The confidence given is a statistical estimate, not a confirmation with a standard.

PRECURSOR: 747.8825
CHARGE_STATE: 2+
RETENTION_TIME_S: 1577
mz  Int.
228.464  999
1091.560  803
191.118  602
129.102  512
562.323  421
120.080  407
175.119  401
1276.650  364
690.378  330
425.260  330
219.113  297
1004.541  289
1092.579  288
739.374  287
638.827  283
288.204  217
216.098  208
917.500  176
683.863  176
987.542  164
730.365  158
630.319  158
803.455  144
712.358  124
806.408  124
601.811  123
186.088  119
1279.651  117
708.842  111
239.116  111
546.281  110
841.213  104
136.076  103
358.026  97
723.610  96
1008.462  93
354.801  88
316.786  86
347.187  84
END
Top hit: AFGQSSNLQHHLR (99%)
Modifications: none
Calculated mass: 1493.7488 Da
Intensity explained: 64%
Protein's organism: Homo sapiens
Residues the ladder does not order: G3-Q4
Ion assignments: 1091.560 = y9; 191.118 = a2; 562.323 = y4; 120.080 = F immonium; 175.119 = y1; 1276.650 = y11; 690.378 = y5; 425.260 = y3; 219.113 = b2; 1004.541 = y8; 739.374 = precursor-17^2+; 638.827 = y11^2+; 288.204 = y2; 216.098 = int QS; 917.500 = y7; 630.319 = y11-17^2+; 803.455 = y6; 712.358 = y12^2+; 601.811 = y10-17^2+; 186.088 = int GQ; 546.281 = y9^2+

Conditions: The sample was prepared from Homo sapiens. Conditions of this sample: strain: HEK-293T; material: nuclear extract; extract: mNeonGreen-Trap immunoprecipitation. The proteins had been digested by trypsin. Data were collected with HCD fragmentation on Orbitrap Exploris 480.